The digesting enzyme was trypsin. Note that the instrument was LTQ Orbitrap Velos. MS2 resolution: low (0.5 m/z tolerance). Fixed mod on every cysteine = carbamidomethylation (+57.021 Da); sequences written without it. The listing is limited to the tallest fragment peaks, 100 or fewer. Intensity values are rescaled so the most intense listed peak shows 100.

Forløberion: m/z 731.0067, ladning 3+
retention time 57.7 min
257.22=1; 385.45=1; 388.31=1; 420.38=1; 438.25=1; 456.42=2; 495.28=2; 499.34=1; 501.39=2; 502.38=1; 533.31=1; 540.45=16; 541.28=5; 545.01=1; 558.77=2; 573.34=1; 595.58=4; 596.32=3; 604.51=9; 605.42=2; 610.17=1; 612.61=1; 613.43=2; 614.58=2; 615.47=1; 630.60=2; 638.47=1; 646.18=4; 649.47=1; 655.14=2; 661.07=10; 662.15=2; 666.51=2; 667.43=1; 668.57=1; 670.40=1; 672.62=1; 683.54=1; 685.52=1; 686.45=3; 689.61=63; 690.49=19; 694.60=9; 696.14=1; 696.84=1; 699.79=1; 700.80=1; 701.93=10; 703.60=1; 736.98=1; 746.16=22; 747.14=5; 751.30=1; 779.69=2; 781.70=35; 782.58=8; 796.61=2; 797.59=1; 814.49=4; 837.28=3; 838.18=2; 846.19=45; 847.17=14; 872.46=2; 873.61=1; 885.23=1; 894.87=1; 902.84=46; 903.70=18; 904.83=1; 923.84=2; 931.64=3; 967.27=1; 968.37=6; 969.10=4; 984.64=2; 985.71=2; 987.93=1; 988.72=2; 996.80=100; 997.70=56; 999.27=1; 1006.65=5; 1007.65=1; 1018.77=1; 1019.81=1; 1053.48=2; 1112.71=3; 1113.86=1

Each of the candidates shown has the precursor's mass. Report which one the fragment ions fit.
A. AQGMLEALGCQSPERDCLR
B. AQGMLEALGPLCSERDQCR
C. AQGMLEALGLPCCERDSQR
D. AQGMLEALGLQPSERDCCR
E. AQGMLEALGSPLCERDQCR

Option: D; peptide: AQGMLEALGLQPSERDCCR. The number of matched b and y ions is 14 for A, 14 for B, 15 for C, 20 for D and 13 for E.

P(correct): 99%
Labelled peaks: y3 (495.28), y8++ (540.45), y9++ (604.51), y10++ (661.07), y11++ (689.61), y12++ (746.16), y13++ (781.70), y14++ (846.19), y15++ (902.84), y17++ (996.80), b5 (501.39), b8 (814.49), b10 (984.64), b11 (1112.71), b11 isotope (1113.86)